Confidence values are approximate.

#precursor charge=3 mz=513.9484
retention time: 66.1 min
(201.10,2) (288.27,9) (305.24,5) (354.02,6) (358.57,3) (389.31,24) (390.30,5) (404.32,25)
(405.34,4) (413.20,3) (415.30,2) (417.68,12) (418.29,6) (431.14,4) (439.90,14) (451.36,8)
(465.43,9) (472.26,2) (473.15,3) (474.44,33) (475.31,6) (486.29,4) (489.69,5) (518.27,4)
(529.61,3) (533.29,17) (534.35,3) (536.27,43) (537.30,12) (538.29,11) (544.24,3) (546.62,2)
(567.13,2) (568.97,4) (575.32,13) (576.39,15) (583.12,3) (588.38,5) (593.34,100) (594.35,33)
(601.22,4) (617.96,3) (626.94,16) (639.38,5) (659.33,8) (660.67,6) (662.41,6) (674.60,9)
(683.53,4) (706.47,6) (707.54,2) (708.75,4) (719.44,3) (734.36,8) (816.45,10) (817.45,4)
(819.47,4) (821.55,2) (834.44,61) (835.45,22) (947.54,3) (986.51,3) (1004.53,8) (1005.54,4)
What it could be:
#1 [+304.2054]-VEEGDLGFTLR: 0.99
Modified residues: an iTRAQ 8-plex tag on the N-terminus
Chemical formula: C61[13C]7H110N17[15N]O22
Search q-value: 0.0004
Protein: Rhophilin-2 (Rhpn2, D4A8N7)
Neutral mass: 1538.823 Da
Annotated peaks: y5 (593.34) | b5 (834.44) | y4 (536.27) | y5 13C (594.35) | b6++ (474.44) | b1 (404.32) | y3 (389.31) | b5 13C (835.45) | b2 (533.29) | b9++ (626.94) | b8++ or y5-NH3 (576.39) | y8++ (439.90) | y5-H2O (575.32) | y4 13C (537.30) | b5++ (417.68) | b5-H2O (816.45) | b6-H2O++ (465.43) | b10-H2O++ (674.60) | y2 (288.27) | b7 (1004.53) | b3 (662.41) | y6 (706.47) | y3 13C (390.30) | b10++ (683.53) | b5-H2O 13C (817.45) | b7 13C (1005.54) | y10++ (568.97) | b1 13C (405.34) | b7-H2O (986.51) | b6 (947.54) | b4 (719.44) | b2 13C (534.35) | y7 (821.55) | y6 13C (707.54)

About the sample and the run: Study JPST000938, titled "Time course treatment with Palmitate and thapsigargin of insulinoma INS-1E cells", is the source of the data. Taxon: Rattus rattus. Experimental condition: material: INS-1E insulinoma cells; strain: INS-1E. Digestion was done with trypsin. Fragmentation was carried out by CID, with LTQ Orbitrap Velos as the instrument. The fragment scans are low resolution (about ±0.5 m/z).